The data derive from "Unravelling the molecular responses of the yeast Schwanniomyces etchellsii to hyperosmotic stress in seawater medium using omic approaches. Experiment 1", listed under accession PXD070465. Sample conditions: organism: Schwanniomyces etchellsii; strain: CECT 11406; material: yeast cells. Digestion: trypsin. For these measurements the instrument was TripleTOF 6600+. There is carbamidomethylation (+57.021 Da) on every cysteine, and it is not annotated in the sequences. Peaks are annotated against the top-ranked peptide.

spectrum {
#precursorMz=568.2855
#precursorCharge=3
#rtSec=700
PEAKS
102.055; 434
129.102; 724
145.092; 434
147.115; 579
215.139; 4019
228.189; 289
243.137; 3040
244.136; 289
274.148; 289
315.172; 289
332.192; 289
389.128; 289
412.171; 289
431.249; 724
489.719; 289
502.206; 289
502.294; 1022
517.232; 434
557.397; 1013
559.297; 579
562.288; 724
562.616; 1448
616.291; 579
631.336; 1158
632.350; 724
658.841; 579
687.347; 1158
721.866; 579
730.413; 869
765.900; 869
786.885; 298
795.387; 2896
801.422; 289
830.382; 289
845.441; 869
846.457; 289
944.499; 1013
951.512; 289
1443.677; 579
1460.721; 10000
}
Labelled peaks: y1 +K 147.115 | y3 +NA 332.192 | y5 +AV 502.294 | y6 +E 631.336 | y7 +V 730.413 | y8 +D 845.441 | y9 +V 944.499 | y12²⁺ +DEK 658.841 | y13²⁺ +G 687.347 | y14 +S 1460.721 | y15²⁺ +E 795.387 | b2 +LE 243.137 | b5 +SGD 502.206 | y1-H2O 129.102 | y3-NH3 315.172 | y14-NH3 1443.677 | y14-H2O²⁺ 721.866 | y15-NH3²⁺ 786.885 | a2 215.139 | precursor-H2O³⁺ 562.288 | precursor-NH3³⁺ 562.616 | int. ESGD 389.128 | imm. E 102.055
Candidate sequences:
#1 LESGDEKVDVEAVNAK - 0.99
Formula: C71H119N19O29; Calculated monoisotopic mass: 1701.8421 Da; Precursor error: -4.4 ppm; Matched intensity: 81%; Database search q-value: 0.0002; Neutral mass: 1701.835 Da; Stretches of unproven order: E6-K7, A12-V13, N14-A15